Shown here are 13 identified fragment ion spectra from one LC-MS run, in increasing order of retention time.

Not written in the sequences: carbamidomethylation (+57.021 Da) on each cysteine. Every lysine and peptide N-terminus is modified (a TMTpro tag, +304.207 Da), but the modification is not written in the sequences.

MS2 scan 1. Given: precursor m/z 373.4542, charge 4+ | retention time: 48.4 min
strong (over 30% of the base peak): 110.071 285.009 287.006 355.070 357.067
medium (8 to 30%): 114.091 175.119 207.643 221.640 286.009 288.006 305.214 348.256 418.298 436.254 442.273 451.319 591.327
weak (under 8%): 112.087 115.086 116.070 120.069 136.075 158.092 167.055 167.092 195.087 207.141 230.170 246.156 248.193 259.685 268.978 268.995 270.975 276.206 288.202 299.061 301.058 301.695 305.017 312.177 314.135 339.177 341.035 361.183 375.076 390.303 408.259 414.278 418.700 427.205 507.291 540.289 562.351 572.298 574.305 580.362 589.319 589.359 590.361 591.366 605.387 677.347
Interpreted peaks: immonium H (110.07) | y1 (175.12) | intact tag (305.21) | b1 (436.25) | y4 (540.29) | y1-NH3 (158.09) | y5 (677.35) | immonium R-NH3 (112.09) | b2 (507.29) | y3 (427.21) | a1 (408.26) | y5(2+) (339.18)
Candidate: MAIGHHIHDR, 99%
Bond coverage: 6 of 9
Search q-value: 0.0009
Species: Homo sapiens

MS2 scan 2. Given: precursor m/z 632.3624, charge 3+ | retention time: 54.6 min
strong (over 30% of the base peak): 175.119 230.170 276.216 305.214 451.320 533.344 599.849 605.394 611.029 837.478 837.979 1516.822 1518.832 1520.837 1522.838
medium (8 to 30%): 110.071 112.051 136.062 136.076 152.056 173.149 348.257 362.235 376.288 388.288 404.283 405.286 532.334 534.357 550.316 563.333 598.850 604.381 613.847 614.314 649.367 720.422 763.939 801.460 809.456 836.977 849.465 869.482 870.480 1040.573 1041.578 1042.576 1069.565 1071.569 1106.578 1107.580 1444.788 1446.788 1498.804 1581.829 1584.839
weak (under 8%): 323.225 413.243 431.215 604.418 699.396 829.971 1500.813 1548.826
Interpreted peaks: intact tag (305.21) | y8-NH3 (1516.82) | precursor-CH4SO(3+) (611.03) | y3-CH4SO (605.39) | y1 (451.32) | b6(2+) (613.85) | y2-CH4SO (534.36) | y5-CH4SO (849.47) | b1 (362.24) | b7(2+) (649.37) | y4-CH4SO (720.42) | b3 (550.32)
Candidate: GTSKEDAM[+15.9949]K, 90%
Bond coverage: 5 of 8
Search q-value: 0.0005
Species: Homo sapiens

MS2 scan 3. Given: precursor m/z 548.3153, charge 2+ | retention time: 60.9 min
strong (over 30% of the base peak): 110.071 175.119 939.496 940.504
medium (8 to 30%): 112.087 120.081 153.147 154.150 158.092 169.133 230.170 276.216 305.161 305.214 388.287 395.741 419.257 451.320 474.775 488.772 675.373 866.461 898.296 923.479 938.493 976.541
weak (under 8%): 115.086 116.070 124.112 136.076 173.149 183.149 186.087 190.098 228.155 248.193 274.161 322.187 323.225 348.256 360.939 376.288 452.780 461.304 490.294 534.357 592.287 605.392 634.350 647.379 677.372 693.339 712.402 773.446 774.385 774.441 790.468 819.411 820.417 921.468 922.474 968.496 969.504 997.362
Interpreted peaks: y1 (175.12) | intact tag (305.21) | b4 (675.37) | immonium F (120.08) | y1-NH3 (158.09) | immonium R-NH3 (112.09) | y2-NH3 (305.16) | b1 (419.26) | b5 (774.44) | y6 (677.37) | a4 (647.38) | b2 (490.29) | y2 (322.19)
Candidate: NAGQVFR, 95%
Bond coverage: 5 of 6
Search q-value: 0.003
Species: Homo sapiens

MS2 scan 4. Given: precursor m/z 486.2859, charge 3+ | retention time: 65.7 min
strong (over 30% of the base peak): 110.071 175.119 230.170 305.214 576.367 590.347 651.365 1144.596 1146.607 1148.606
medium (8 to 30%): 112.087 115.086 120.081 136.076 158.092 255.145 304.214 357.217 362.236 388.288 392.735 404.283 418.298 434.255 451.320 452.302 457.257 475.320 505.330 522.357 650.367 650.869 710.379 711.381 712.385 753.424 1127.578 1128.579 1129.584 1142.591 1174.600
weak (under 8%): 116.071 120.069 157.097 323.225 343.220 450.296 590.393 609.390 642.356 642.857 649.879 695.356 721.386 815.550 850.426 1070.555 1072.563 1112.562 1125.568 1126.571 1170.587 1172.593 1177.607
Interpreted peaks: y1 (175.12) | b3 (590.35) | intact tag (305.21) | y4(2+) (434.26) | y2(2+) (304.21) | immonium R-NH3 (112.09) | b1 (362.24) | y1-NH3 (158.09) | b2 (475.32) | b4 (721.39) | b5 (850.43) | y2-NH3 (590.39)
Candidate: GIDMEKR, 99%
Bond coverage: 6 of 6
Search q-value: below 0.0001
Species: Homo sapiens

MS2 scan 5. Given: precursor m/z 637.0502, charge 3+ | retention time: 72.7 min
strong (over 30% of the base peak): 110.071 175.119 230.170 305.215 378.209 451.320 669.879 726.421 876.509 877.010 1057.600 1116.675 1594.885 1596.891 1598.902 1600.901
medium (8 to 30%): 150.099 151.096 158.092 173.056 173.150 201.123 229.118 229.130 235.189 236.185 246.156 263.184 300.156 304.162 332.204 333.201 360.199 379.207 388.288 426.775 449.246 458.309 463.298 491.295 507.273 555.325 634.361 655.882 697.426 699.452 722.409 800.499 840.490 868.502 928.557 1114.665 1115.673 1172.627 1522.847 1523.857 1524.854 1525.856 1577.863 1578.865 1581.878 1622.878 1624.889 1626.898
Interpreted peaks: y1 (175.12) | b7(2+) (669.88) | y10 (1057.60) | b8(2+) (726.42) | intact tag (305.22) | y11 (1172.63) | y9 (928.56) | b6(2+) (634.36) | y7 (699.45) | b3(2+) (491.30) | y8 (800.50) | y1-NH3 (158.09) | b2(2+) (426.78) | y2 (246.16) | y4 (458.31) | y2-NH3 (229.13) | b4(2+) (555.33)
Candidate: KDEQTGAIIVAR, 99%
Bond coverage: 10 of 11
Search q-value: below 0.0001
Species: Homo sapiens

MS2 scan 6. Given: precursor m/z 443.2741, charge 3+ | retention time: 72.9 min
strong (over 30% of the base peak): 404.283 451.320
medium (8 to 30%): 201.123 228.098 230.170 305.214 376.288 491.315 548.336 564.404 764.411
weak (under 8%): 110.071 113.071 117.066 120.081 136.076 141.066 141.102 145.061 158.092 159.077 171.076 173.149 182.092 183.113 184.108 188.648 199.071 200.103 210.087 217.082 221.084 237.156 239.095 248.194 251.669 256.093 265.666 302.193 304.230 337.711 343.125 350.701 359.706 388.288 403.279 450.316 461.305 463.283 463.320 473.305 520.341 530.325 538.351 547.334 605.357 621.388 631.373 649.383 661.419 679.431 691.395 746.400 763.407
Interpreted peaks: y1 (451.32) | b1 (404.28) | b5 (764.41) | intact tag (305.21) | b2 (491.32) | b3 (548.34) | a1 (376.29) | y2 (564.40) | b4-H2O (631.37) | internal-GT-H2O (141.07) | b2-H2O (473.31) | b4 (649.38) | internal-SG (145.06) | b5-H2O (746.40) | a4 (621.39) | y3 (679.43) | b3-H2O (530.33) | internal-TD-H2O (199.07) | internal-TD (217.08) | y3-H2O (661.42) | a3 (520.34) | a2 (463.32) | internal-GT (159.08) | internal-SG-CO (117.07)
Candidate: VSGTDLK, 99%
Bond coverage: 6 of 6
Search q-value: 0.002
Species: Homo sapiens

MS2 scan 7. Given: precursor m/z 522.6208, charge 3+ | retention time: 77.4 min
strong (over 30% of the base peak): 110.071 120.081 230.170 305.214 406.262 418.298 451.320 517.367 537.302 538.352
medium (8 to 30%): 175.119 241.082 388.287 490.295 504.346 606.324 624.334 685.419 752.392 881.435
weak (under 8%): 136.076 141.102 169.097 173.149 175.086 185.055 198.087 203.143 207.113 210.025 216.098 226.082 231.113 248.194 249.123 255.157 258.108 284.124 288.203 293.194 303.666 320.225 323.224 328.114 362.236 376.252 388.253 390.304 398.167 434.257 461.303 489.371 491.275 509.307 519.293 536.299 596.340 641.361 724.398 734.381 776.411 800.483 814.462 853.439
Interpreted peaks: immonium F (120.08) | y1 (451.32) | y2 (538.35) | intact tag (305.21) | b1 (406.26) | b2 (537.30) | b3 (624.33) | b3-H2O (606.32) | b4 (752.39) | y3 (685.42) | b5 (881.44) | internal-SQ (216.10) | a2 (509.31) | b4-H2O (734.38) | a4 (724.40) | b2-H2O (519.29) | a5 (853.44) | a3 (596.34) | internal-SQ-H2O (198.09) | y4 (814.46) | internal-QE (258.11)
Candidate: TMSQEFSK, 99%
Bond coverage: 7 of 7
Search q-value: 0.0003
Species: Homo sapiens

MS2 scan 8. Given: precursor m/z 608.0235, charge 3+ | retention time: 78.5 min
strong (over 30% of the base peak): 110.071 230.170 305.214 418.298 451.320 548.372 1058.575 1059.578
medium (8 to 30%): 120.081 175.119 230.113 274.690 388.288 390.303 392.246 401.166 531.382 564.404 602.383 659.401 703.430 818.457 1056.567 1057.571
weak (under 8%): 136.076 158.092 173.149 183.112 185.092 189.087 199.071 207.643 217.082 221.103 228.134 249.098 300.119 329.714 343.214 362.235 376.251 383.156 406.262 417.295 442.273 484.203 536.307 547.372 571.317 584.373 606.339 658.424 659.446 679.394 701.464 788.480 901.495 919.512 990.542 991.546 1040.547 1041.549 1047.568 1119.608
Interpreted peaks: b1 (418.30) | y2 (548.37) | y1 (451.32) | intact tag (305.21) | a1 (390.30) | b5 (818.46) | b3 (602.38) | internal-PSTD (401.17) | y2(2+) (274.69) | y3-NH3 (659.40) | b4 (703.43) | b3-H2O (584.37) | y3-H2O (658.42) | b7 (1047.57) | b6-H2O (901.50) | b6 (919.51)
Candidate: IPSTDTQVQPK, 99%
Bond coverage: 8 of 10
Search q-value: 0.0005
Species: Homo sapiens

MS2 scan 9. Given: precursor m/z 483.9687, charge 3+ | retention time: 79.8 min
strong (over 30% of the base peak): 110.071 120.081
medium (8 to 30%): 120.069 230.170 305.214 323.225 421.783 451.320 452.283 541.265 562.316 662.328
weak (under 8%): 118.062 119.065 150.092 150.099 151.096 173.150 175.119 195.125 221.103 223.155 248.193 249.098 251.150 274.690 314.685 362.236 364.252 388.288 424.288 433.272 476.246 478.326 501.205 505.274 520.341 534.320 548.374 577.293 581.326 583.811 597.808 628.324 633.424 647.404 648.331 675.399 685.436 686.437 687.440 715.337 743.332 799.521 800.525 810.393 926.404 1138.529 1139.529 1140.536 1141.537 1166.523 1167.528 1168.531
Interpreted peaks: intact tag (305.21) | b3 (562.32) | y1 (451.32) | b4 (675.40) | y2 (548.37) | b2 (433.27) | y2(2+) (274.69) | b1 (362.24) | a3 (534.32) | a4 (647.40)
Candidate: GAEIINPK, 90%
Bond coverage: 6 of 7
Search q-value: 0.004
Species: Homo sapiens

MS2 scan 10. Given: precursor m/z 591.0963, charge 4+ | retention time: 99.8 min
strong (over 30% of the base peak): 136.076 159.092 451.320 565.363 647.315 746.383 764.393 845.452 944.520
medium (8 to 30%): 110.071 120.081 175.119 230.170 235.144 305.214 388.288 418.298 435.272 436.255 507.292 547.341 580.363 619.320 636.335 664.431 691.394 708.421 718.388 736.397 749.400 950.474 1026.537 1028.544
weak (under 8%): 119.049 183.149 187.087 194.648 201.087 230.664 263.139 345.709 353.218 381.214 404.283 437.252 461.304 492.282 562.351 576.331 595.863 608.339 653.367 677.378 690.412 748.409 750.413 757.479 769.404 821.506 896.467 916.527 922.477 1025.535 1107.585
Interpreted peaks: y1 (451.32) | intact tag (305.21) | b2 (547.34) | b1 (418.30) | y8(2+) (595.86) | b4 (757.48)
Candidate: LEPLAEVDLRPQSSAK, 90%
Bond coverage: 5 of 15
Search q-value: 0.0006
Species: Homo sapiens

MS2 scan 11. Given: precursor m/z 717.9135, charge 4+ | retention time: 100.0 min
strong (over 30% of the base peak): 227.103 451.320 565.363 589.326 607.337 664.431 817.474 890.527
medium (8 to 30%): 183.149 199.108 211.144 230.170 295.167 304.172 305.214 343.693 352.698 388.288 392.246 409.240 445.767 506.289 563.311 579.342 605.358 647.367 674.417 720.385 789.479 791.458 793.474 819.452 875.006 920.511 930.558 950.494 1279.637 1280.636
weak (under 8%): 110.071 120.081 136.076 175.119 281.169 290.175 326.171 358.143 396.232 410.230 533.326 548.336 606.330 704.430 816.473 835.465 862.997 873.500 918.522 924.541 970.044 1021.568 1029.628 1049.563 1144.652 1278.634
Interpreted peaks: b3 (607.34) | b5 (817.47) | y5 (890.53) | y2 (565.36) | internal-PE (227.10) | b3-H2O (589.33) | y1 (451.32) | y3 (664.43) | internal-DGKD (720.39) | b6 (930.56) | y5(2+) (445.77) | b2 (506.29) | intact tag (305.21) | internal-TP (199.11) | b11(2+) (875.01) | internal-DGK (605.36) | a5 (789.48) | internal-PI-CO (183.15) | a3 (579.34) | y11(2+) (920.51) | y4 (793.47) | internal-PI (211.14) | b1 (392.25) | b12(2+) (924.54) | y12(2+) (970.04) | y6 (1021.57) | internal-PEV (326.17) | b7 (1029.63) | y2-NH3 (548.34) | internal-VDGK (704.43) | y10(2+) (863.00) | b8 (1144.65) | internal-MPE (358.14) | y5-NH3 (873.50)
Candidate: SNTPILVDGKDVMPEVNK, 99%
Bond coverage: 14 of 17
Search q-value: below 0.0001
Species: Homo sapiens

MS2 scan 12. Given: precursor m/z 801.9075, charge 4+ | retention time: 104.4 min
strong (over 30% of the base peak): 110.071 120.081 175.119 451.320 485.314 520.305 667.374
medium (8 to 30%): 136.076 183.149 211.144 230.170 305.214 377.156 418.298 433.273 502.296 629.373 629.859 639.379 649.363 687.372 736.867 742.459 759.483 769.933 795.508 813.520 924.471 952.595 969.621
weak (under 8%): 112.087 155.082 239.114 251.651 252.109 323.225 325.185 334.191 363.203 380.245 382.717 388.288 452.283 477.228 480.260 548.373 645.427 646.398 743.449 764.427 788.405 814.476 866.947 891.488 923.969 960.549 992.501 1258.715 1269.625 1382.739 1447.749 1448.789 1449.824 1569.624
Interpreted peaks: y8(2+) (485.31) | b3 (667.37) | immonium H (110.07) | y1 (175.12) | immonium F (120.08) | b2 (520.31) | y8 (969.62) | b1 (433.27) | intact tag (305.21) | a3 (639.38) | internal-PI-CO (183.15) | y8-NH3 (952.60) | b3-H2O (649.36) | y11(2+) (629.86) | y16(2+)+i (924.47) | y6-NH3 (742.46) | internal-PI (211.14) | b2-H2O (502.30) | b10(2+) (736.87) | y5-NH3 (629.37) | y12(2+) (687.37) | y6 (759.48) | y16(2+) (923.97) | y15(2+) (866.95) | internal-HN (252.11) | b6 (960.55) | y6(2+) (380.25) | immonium R-NH3 (112.09) | internal-TH (239.11) | y22(2+) (1269.63) | y5 (646.40) | y11 (1258.72) | b4 (764.43) | y17(2+) (992.50)
Candidate: QSFPPVCTHNMLDDSSDPILTTIRR, 99%
Bond coverage: 14 of 24
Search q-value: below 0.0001
Species: Homo sapiens

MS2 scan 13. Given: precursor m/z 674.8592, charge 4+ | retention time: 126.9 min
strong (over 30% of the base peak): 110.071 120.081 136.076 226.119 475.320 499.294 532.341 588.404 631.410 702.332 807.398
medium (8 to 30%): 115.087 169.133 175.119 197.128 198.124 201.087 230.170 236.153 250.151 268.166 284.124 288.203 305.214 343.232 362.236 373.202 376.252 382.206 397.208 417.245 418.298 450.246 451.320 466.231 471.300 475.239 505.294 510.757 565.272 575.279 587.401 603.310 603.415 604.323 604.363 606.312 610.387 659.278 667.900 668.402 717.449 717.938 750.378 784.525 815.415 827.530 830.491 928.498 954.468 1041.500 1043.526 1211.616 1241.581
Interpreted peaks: b3 (631.41) | b2 (532.34) | immonium F (120.08) | immonium H (110.07) | y5 (702.33) | y1 (175.12) | y10 (1211.62) | internal-DPA (284.12) | b1 (418.30) | y3 (450.25) | intact tag (305.21) | y6 (815.42) | a3 (603.42) | y4 (565.27) | b5 (827.53) | y7 (928.50) | internal-PADI (397.21) | y10(2+) (606.31) | y8 (1043.53)
Candidate: INVPVPQFGGGDPADIIHDFQR, 99%
Bond coverage: 12 of 21
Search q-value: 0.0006
Species: Homo sapiens

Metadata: The material is from Homo sapiens. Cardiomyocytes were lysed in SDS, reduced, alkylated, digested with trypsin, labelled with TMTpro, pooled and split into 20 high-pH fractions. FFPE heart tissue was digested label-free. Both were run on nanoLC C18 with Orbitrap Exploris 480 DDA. Digestion protease: trypsin. The peptide ions were fragmented by HCD; the mass spectrometer was Orbitrap Exploris 480.